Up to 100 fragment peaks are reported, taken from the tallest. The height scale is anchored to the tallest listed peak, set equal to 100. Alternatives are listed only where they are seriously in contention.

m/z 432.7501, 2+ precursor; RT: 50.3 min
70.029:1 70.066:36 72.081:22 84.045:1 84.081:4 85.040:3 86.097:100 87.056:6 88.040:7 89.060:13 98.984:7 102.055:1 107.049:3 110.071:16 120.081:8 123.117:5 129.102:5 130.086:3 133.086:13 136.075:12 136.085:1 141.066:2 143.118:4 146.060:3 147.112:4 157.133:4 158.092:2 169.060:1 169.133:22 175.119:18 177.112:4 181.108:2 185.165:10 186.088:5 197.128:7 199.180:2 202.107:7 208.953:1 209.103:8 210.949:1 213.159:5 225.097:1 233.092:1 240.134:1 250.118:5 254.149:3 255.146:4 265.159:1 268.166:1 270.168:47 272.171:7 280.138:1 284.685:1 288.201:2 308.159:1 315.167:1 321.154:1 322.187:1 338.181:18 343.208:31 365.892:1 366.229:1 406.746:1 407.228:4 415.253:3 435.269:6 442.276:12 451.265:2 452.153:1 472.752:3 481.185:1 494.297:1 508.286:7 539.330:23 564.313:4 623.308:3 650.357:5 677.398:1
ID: PVQ(+0.98)PVAPR, 99%
Modifications: deamidation on Q3 | Calculated monoisotopic mass: 863.4865 Da | Backbone bonds with an ion: 6 of 7 | From protein: Guanine nucleotide exchange factor DBS (MCF2L, O15068) | Protein positions: 564-571 | Protein's organism: Homo sapiens | Precursor neutral mass: 863.486 Da | Residues whose order the peaks leave open: P1-V2
Matched peaks: y1 +R (175.119); y2 +P (272.171); y3 +A (343.208); y4 +V (442.276); y5 +P (539.330); y5(2+) (270.168); b2 +PV (197.128); y1-NH3 (158.092); y2-NH3 (255.146); b3-H2O (308.159); a2 (169.133); int PVA (268.166); P immonium (70.066); V immonium (72.081)

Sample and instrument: The sample was sourced from Homo sapiens. Digestion was done with trypsin. Fragmentation was done with HCD.